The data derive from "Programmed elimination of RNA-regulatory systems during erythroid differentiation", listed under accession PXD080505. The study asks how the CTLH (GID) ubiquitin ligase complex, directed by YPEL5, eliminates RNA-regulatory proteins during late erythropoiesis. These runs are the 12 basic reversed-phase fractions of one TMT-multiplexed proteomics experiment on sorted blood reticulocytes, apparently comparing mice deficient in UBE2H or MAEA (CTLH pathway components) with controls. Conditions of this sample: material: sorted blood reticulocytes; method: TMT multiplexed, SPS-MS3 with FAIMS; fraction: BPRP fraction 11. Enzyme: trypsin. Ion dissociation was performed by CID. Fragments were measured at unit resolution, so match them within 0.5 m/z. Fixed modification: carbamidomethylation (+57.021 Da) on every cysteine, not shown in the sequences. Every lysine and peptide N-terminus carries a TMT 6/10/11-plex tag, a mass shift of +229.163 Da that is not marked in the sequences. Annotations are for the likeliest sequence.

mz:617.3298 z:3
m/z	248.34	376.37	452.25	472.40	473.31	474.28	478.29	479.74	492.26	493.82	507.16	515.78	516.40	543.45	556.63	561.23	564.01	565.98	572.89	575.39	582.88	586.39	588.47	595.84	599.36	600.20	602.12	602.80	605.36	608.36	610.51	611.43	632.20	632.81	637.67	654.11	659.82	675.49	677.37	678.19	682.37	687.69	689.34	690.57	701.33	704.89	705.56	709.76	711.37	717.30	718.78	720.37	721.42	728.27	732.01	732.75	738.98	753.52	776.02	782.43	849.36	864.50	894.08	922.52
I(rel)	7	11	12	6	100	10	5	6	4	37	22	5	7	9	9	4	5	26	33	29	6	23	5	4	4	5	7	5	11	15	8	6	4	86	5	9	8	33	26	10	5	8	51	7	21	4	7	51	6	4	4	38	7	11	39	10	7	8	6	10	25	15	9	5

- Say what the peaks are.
  376.37 [y1 +K], 473.31 [y2 +P], 586.39 [y3 +I], 701.33 [y4 +D], 864.50 [y5 +Y], 565.98 [y7^2 +EH], 753.52 [y10^2 +FLD], 492.26 [b2 +DF], 605.36 [b3 +L], 720.37 [b4 +D], 849.36 [b5 +E], 493.82 [b6^2 +H], 575.39 [b7^2 +Y], 632.81 [b8^2 +D], 689.34 [b9^2 +I], 721.42 [b4 13C]

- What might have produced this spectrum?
  DFLDEHYDIPK, high, 99%

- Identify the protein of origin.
  SHC SH2 domain-binding protein 1 (SHCBP1, Q8NEM2, Homo sapiens), residues 518 to 528 (not unique: other genes encoding it, 1).

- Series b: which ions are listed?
  b2, b3, b4, b5, b6, b7, b8 and b9.

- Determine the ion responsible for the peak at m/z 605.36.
  The peak at m/z 605.36 belongs to b3, i.e. the first 3 residues (DFL), charge 1+.

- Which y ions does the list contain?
  y1, y2, y3, y4, y5, y7 and y10.